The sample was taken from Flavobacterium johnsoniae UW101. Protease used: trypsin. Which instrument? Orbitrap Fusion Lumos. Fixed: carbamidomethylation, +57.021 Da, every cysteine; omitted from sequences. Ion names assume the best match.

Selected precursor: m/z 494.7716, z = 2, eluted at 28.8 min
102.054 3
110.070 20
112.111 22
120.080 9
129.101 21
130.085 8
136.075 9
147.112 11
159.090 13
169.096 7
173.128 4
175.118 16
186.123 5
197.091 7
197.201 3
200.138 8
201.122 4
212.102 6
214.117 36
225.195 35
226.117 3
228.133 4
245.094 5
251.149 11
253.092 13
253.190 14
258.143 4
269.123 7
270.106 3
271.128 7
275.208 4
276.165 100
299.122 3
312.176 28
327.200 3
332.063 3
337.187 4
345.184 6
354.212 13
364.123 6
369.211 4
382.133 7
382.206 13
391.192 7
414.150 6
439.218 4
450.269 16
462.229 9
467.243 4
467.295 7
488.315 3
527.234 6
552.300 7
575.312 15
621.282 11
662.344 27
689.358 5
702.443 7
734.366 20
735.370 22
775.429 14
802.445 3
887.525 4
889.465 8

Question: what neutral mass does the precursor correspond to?
987.529 Da = 2 × (m/z − 1.00728).

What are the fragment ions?
y1+: 175.118
a2+: 186.123
b2-NH3+: 197.091
b2+: 214.117
y2+: 276.165
b3+: 327.200
y3+: 391.192
y4+: 462.229
y5+: 575.312
y6+: 662.344
y7+: 775.429
y8+: 889.465

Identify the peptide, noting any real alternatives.
VNLSLAN[Deamidated]TR [firm]

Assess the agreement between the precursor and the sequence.
-6.3 ppm, based on a calculated m/z of 494.7747.